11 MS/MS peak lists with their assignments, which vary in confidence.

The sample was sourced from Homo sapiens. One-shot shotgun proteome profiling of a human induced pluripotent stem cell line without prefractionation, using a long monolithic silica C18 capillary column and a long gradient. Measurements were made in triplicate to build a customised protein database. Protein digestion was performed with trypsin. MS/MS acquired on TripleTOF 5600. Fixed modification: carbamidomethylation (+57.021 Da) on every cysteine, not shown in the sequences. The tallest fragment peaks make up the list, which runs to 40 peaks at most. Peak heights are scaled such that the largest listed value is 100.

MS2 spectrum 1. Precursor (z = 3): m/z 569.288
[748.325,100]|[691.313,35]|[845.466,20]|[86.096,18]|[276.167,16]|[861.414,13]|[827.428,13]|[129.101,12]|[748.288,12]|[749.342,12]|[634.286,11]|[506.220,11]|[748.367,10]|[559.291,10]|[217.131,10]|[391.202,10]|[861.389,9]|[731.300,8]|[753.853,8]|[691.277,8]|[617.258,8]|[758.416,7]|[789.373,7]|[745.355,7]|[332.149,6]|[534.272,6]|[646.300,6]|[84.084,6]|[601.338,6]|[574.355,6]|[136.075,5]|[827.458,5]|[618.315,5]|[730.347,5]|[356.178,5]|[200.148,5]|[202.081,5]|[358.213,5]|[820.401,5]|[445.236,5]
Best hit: AKPFLSNSLGGQDDTR [secure, 99%]
Fragment ions: [(276.17, "y2+"), (506.22, "y4+"), (634.29, "y5+"), (691.31, "y6+"), (748.33, "y7+"), (861.41, "y8+"), (753.85, "y14++"), (758.42, "b7+"), (845.47, "b8+"), (617.26, "y5-NH3+"), (731.30, "y7-NH3+"), (745.36, "y14-NH3++"), (827.43, "b8-H2O+"), (202.08, "internal SN"), (358.21, "internal PFL"), (559.29, "internal PFLSN"), (86.10, "imm L/I")]

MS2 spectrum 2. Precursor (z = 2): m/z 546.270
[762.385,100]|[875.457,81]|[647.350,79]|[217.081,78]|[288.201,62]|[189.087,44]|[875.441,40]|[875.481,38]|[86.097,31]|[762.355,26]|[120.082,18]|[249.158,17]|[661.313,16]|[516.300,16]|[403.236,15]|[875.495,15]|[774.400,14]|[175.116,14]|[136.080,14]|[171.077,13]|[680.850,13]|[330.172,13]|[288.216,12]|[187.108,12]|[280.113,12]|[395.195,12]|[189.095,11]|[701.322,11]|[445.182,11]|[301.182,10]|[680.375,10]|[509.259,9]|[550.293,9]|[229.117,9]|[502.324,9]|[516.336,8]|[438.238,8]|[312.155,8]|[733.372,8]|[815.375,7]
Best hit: SELDMLDIR [secure, 99%]
Fragment ions: [(175.12, "y1+"), (288.20, "y2+"), (403.24, "y3+"), (647.35, "y5+"), (762.39, "y6+"), (875.46, "y7+"), (438.24, "y7++"), (217.08, "b2+"), (330.17, "b3+"), (312.16, "b3-H2O+"), (189.09, "a2+"), (229.12, "internal LD"), (86.10, "imm L/I")]

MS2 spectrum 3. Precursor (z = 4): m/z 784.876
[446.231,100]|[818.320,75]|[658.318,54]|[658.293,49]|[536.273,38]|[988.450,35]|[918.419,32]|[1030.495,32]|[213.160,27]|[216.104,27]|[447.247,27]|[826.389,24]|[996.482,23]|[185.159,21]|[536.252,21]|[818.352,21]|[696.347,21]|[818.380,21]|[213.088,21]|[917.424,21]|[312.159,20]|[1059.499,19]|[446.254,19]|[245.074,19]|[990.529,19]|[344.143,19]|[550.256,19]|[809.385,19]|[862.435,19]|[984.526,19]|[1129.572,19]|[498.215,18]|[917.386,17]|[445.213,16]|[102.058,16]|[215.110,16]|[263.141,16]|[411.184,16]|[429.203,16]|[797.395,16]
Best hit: VSTPWLQHLSGACGVVDEAVLVCPDPSSR [probable, 90%]
Fragment ions: [(446.23, "y4+"), (658.32, "y6+"), (818.35, "y7+"), (917.42, "y8+"), (1030.50, "y9+"), (1129.57, "y10+"), (818.38, "y23+++"), (797.40, "b15++"), (429.20, "y4-NH3+"), (215.11, "y4-NH3++")]

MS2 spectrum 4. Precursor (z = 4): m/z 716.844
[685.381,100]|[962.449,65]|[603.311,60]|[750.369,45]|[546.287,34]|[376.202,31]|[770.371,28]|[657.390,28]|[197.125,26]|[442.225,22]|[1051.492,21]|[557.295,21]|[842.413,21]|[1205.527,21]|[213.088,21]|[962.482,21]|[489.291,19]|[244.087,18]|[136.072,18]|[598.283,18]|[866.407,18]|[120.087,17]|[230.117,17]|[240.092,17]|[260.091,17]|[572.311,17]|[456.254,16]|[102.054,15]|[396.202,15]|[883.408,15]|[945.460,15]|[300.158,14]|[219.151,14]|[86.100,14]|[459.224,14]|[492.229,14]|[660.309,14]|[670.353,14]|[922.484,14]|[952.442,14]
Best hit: KASGDLIPWTVSEQFQDPDFGGLSGGR [uncertain, 60%]
Fragment ions: [(376.20, "y4+"), (489.29, "y5+"), (962.48, "y10+"), (459.22, "b5+"), (230.12, "b5++"), (572.31, "b6+"), (945.46, "y10-NH3+"), (260.09, "internal SGD"), (86.10, "imm L/I")]

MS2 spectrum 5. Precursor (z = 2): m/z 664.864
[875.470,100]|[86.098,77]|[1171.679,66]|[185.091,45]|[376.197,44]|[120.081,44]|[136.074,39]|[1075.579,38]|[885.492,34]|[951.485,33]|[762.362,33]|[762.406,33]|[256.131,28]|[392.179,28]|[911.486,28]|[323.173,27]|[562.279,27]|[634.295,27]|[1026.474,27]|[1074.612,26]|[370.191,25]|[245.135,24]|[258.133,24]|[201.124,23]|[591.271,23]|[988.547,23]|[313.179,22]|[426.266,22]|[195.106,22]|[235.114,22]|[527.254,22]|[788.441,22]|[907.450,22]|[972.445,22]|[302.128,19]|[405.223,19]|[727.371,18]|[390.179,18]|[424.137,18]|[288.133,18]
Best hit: GPVSLLSLWSNR [probable, 90%]
Fragment ions: [(376.20, "y3+"), (562.28, "y4+"), (875.47, "y7+"), (988.55, "y8+"), (1075.58, "y9+"), (323.17, "b4-H2O+"), (86.10, "imm L/I")]

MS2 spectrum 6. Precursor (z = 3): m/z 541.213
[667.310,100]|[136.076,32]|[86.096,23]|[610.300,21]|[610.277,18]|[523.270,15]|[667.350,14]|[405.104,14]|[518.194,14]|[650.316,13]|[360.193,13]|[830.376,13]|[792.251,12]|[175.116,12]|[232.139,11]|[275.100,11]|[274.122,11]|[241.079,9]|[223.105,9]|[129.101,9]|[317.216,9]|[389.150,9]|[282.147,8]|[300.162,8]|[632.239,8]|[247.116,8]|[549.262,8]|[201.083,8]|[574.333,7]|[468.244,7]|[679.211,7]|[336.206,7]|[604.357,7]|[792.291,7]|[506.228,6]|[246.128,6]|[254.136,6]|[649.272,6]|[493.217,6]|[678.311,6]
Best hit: ICDECNYGSYQGR [secure, 99%]
Fragment ions: [(175.12, "y1+"), (232.14, "y2+"), (360.19, "y3+"), (523.27, "y4+"), (610.30, "y5+"), (667.31, "y6+"), (830.38, "y7+"), (274.12, "b2+"), (389.15, "b3+"), (518.19, "b4+"), (792.25, "b6+"), (506.23, "y4-NH3+"), (246.13, "a2+"), (405.10, "internal CDE"), (86.10, "imm L/I"), (136.08, "imm Y")]

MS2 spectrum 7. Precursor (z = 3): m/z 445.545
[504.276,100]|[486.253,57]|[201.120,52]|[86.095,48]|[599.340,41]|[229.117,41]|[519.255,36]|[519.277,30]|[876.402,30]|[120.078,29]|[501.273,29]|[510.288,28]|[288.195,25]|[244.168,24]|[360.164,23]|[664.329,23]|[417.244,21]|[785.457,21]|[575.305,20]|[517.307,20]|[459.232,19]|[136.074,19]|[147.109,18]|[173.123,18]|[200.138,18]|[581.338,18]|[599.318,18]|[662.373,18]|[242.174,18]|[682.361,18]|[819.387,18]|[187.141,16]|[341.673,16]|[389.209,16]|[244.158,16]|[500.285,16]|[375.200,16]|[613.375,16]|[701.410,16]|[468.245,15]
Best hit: DLMVGDEASELR [secure, 99%]
Fragment ions: [(417.24, "y3+"), (504.28, "y4+"), (575.31, "y5+"), (819.39, "y7+"), (876.40, "y8+"), (229.12, "b2+"), (360.16, "b3+"), (459.23, "b4+"), (201.12, "a2+"), (86.10, "imm L/I")]

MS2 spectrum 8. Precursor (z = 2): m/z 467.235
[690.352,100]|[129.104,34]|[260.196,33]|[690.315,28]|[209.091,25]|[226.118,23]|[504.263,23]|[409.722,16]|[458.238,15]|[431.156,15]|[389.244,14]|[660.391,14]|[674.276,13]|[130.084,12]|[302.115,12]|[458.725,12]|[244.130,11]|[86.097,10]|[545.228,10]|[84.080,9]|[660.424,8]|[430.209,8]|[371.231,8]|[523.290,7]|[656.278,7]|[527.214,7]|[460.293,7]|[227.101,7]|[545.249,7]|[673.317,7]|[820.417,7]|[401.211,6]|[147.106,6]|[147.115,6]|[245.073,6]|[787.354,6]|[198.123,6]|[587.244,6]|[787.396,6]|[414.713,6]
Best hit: DKWDELK [secure, 99%]
Fragment ions: [(147.12, "y1+"), (260.20, "y2+"), (389.24, "y3+"), (504.26, "y4+"), (690.35, "y5+"), (409.72, "y6++"), (244.13, "b2+"), (430.21, "b3+"), (545.23, "b4+"), (674.28, "b5+"), (787.35, "b6+"), (129.10, "y1-H2O+"), (130.08, "y1-NH3+"), (371.23, "y3-H2O+"), (673.32, "y5-NH3+"), (401.21, "y6-NH3++"), (226.12, "b2-H2O+"), (227.10, "b2-NH3+"), (656.28, "b5-H2O+"), (458.24, "p-H2O++"), (458.73, "p-NH3++"), (302.12, "internal WD"), (431.16, "internal WDE"), (84.08, "imm K-NH3"), (86.10, "imm L/I")]

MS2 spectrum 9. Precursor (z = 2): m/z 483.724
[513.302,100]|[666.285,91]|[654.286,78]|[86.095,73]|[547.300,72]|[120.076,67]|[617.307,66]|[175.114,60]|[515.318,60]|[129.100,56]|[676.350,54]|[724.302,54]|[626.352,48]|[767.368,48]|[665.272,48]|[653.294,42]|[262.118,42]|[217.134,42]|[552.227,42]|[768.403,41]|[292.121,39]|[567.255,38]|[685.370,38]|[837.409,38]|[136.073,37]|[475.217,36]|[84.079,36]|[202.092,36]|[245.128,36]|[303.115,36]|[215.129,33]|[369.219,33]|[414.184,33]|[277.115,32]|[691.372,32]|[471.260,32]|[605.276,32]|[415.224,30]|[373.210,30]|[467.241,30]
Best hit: EALTEEM[+15.9949]K [uncertain, 55%]
Fragment ions: [(552.23, "y4+"), (653.29, "y5+"), (837.41, "y7+"), (415.22, "b4+"), (475.22, "p-NH3++"), (86.10, "imm L/I")]

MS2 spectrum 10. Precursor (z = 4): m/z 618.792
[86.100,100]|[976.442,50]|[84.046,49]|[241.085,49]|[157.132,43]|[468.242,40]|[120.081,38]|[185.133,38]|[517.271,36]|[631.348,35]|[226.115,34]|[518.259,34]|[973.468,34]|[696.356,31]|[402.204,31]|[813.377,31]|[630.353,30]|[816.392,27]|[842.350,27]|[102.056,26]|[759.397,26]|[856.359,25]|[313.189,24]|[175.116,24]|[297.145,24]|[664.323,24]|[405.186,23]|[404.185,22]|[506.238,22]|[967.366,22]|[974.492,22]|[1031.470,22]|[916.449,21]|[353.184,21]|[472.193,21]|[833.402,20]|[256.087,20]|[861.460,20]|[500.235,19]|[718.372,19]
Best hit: IAQLEEELEEEQGNTELINDR [probable, 90%]
Fragment ions: [(175.12, "y1+"), (404.19, "y3+"), (517.27, "y4+"), (630.35, "y5+"), (759.40, "y6+"), (974.49, "y8+"), (313.19, "b3+"), (157.13, "a2+"), (102.06, "imm E")]

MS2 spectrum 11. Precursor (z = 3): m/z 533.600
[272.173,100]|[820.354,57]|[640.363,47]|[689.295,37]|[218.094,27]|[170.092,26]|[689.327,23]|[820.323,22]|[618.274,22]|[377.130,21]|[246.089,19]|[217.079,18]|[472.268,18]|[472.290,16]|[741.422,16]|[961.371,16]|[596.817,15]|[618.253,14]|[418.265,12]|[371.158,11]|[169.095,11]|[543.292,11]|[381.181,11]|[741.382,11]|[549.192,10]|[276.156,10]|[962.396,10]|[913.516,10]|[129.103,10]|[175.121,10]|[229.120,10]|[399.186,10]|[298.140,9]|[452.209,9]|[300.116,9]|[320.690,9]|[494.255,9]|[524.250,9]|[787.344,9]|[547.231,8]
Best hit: SETAPAETATPAPVEK [probable, 90%]
Fragment ions: [(276.16, "y2+"), (472.27, "y4+"), (640.36, "y6+"), (320.69, "y6++"), (741.42, "y7+"), (913.52, "y9+"), (217.08, "b2+"), (787.34, "b8+"), (129.10, "y1-H2O+"), (596.82, "y12-H2O++"), (300.12, "b3-H2O+"), (371.16, "b4-H2O+"), (298.14, "internal PAE"), (399.19, "internal ETAP")]